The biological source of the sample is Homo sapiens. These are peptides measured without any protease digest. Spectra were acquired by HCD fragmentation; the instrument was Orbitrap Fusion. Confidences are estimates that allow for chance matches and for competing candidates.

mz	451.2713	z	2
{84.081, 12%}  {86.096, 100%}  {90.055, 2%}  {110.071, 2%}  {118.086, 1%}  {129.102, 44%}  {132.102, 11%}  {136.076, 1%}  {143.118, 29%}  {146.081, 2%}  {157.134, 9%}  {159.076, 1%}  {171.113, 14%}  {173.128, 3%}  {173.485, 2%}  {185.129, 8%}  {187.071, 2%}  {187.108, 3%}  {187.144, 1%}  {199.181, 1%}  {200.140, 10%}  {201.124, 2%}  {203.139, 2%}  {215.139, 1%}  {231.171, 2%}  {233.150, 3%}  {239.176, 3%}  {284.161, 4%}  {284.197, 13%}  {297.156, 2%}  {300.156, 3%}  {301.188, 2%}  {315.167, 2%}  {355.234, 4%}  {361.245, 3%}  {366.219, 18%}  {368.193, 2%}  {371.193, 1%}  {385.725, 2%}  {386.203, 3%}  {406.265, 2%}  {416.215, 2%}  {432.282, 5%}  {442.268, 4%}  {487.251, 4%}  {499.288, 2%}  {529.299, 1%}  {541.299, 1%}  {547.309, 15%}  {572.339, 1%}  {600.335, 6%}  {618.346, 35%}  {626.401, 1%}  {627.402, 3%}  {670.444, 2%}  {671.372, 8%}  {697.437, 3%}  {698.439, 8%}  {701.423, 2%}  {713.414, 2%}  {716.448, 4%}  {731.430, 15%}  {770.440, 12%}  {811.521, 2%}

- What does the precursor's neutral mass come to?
  (m/z − 1.00728) × 2 = 900.528 Da.

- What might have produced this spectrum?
  GLIADAKTL, probability 99%

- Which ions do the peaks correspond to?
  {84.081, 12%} [imm(K-NH3)]  {86.096, 100%} [imm(L/I)]  {90.055, 2%} [unassigned]  {110.071, 2%} [unassigned]  {118.086, 1%} [unassigned]  {129.102, 44%} [unassigned]  {132.102, 11%} [y1]  {136.076, 1%} [unassigned]  {143.118, 29%} [a2]  {146.081, 2%} [unassigned]  {157.134, 9%} [int. IA-CO]  {159.076, 1%} [int. AD-CO]  {171.113, 14%} [b2]  {173.128, 3%} [unassigned]  {173.485, 2%} [unassigned]  {185.129, 8%} [int. IA]  {187.071, 2%} [int. AD]  {187.108, 3%} [unassigned]  {187.144, 1%} [unassigned]  {199.181, 1%} [unassigned]  {200.140, 10%} [int. AK]  {201.124, 2%} [unassigned]  {203.139, 2%} [unassigned]  {215.139, 1%} [y2-H2O]  {231.171, 2%} [unassigned]  {233.150, 3%} [y2]  {239.176, 3%} [unassigned]  {284.161, 4%} [unassigned]  {284.197, 13%} [b3]  {297.156, 2%} [unassigned]  {300.156, 3%} [int. IAD]  {301.188, 2%} [int. AKT]  {315.167, 2%} [int. DAK]  {355.234, 4%} [b4]  {361.245, 3%} [y3]  {366.219, 18%} [y7++]  {368.193, 2%} [unassigned]  {371.193, 1%} [int. IADA]  {385.725, 2%} [b8++]  {386.203, 3%} [int. ADAK]  {406.265, 2%} [unassigned]  {416.215, 2%} [int. DAKT]  {432.282, 5%} [y4]  {442.268, 4%} [precursor-H2O++]  {487.251, 4%} [unassigned]  {499.288, 2%} [unassigned]  {529.299, 1%} [y5-H2O]  {541.299, 1%} [b6]  {547.309, 15%} [y5]  {572.339, 1%} [unassigned]  {600.335, 6%} [y6-H2O]  {618.346, 35%} [y6]  {626.401, 1%} [unassigned]  {627.402, 3%} [unassigned]  {670.444, 2%} [unassigned]  {671.372, 8%} [unassigned]  {697.437, 3%} [unassigned]  {698.439, 8%} [unassigned]  {701.423, 2%} [unassigned]  {713.414, 2%} [y7-H2O]  {716.448, 4%} [unassigned]  {731.430, 15%} [y7]  {770.440, 12%} [b8]  {811.521, 2%} [unassigned]

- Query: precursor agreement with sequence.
  Theory gives m/z 451.2713; the error is then 0.0 ppm.

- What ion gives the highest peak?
  Peak at m/z 86.096, assigned imm(L/I): the immonium ion of leucine or isoleucine.

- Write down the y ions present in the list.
  y1, y2, y3, y4, y5, y6 and y7.